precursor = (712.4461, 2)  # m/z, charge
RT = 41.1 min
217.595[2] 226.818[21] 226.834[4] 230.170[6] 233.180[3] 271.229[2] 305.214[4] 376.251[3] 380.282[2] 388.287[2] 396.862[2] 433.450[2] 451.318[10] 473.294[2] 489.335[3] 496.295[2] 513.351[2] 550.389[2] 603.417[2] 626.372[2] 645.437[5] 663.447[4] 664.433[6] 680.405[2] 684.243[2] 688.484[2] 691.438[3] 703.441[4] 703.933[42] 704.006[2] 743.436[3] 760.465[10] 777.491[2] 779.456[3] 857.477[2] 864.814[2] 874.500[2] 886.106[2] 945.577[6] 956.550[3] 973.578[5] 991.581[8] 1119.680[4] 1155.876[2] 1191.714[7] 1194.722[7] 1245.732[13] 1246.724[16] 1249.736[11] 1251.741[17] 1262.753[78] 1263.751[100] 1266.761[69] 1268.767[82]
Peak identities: 451.32 y1 +K(tmtpro) | 550.39 y2 +V | 664.43 y3 +N | 779.46 y4 +D | 376.25 b1 +(tmtpro)-A | 489.34 b2 +L | 645.44 b3 +R | 760.47 b4 +D | 874.50 b5 +N | 973.58 b6 +V | 743.44 b4-NH3 | 857.48 b5-NH3 | 956.55 b6-NH3 | 945.58 a6 | 703.44 precursor-H2O++ | 703.93 precursor-NH3++ | 305.21 intact tag
Assignment: (tmtpro)-ALRDNVK(tmtpro), probability 0.99
Theoretical neutral mass: 1422.8804 Da | Error: -1.9 ppm | Matched intensity: 19% | Bond coverage: 6 of 6 | Protein: Long-chain-fatty-acid--CoA ligase (fadD, Q6MM42) | Residues: 548-554 | Organism: Bdellovibrio bacteriovorus | Precursor neutral mass: 1422.878 Da | Stretches of unproven order: none

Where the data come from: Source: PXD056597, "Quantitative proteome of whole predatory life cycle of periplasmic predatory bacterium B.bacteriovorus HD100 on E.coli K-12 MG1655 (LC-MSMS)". The sample is from Bdellovibrio bacteriovorus HD100. Conditions of this sample: strain: HD100 and K-12 MG1655; material: cell pellet; genotype: wild type; medium: Ca/HEPES buffer. The protease used was trypsin. Spectra were acquired on Orbitrap Fusion Lumos.